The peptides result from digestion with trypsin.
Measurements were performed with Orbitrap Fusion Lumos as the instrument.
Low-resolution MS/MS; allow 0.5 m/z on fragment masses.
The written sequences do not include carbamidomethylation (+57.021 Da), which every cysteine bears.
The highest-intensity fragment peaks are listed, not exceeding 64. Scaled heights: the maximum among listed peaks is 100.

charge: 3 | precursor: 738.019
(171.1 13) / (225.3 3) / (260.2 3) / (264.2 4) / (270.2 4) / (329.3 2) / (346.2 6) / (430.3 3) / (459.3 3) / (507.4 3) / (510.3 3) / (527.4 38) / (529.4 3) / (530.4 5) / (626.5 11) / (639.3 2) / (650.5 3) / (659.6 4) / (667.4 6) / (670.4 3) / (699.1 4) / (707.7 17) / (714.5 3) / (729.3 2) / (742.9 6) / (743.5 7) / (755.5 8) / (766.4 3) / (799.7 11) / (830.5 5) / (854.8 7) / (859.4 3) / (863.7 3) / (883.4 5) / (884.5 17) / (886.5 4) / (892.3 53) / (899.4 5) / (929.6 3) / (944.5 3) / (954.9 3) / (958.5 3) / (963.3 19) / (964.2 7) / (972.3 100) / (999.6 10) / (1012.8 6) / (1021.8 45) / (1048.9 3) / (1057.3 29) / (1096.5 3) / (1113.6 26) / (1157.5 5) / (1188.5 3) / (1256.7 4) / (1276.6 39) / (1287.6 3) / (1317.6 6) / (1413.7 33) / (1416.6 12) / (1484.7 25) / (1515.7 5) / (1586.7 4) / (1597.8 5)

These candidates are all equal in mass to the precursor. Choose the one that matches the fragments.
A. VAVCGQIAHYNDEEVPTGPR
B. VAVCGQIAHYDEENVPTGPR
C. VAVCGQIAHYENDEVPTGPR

A

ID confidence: almost certain
Interpreted peaks:
972.3: y17 2+
892.3: y16 2+ or b16 2+
1021.8: y18 2+
1276.6: y11
527.4: y5
1413.7: y12
1057.3: y19 2+
1113.6: y10
1484.7: y13
963.3: y17-H2O 2+ or y17-NH3 2+
884.5: y8
707.7: y12 2+
171.1: b2
799.7: y14 2+
626.5: y6
999.6: y9
755.5: y7
742.9: y13 2+
1597.8: y14
1586.7: b14
264.2: y5 2+
270.2: b3
863.7: y15 2+
510.3: y5-NH3
459.3: a5
1096.5: y10-NH3
329.3: y3
729.3: b13 2+